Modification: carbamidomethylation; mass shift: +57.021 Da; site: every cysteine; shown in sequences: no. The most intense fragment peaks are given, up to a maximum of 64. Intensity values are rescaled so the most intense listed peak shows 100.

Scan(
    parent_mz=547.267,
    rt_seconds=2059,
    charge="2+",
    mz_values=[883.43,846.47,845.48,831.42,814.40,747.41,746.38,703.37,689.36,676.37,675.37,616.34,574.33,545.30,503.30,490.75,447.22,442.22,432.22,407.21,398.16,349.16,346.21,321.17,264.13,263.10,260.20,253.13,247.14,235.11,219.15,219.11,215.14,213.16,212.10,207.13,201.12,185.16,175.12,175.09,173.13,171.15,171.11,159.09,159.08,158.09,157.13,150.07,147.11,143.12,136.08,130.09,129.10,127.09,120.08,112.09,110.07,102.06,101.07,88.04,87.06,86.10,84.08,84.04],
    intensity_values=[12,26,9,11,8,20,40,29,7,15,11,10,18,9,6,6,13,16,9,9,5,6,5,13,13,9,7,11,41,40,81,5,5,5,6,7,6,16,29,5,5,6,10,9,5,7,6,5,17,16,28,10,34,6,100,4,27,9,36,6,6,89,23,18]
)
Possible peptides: {"DFQSAIQER": 0.99}
PTMs: none; Theoretical neutral mass: 1092.5200 Da; Species: Phaeodactylum tricornutum; Residues the ladder does not order: D1-F2, Q7-E8
Fragment ions: [(84.04, "imm. E-H2O"), (86.10, "imm. L/I"), (88.04, "a1"), (101.07, "imm. Q"), (102.06, "imm. E"), (112.09, "imm. R-NH3"), (120.08, "imm. F"), (158.09, "y1-NH3"), (175.12, "y1"), (235.11, "a2"), (263.10, "b2"), (407.21, "y7-H2O++"), (432.22, "y3"), (545.30, "y4"), (616.34, "y5"), (703.37, "y6"), (814.40, "y7-NH3"), (831.42, "y7")]

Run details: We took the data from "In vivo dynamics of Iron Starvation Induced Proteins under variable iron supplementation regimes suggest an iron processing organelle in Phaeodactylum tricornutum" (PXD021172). In terms of species, the sample is from Phaeodactylum tricornutum. Sample details: material: cells. Protease: trypsin. Measurements were performed with Q Exactive Plus as the instrument.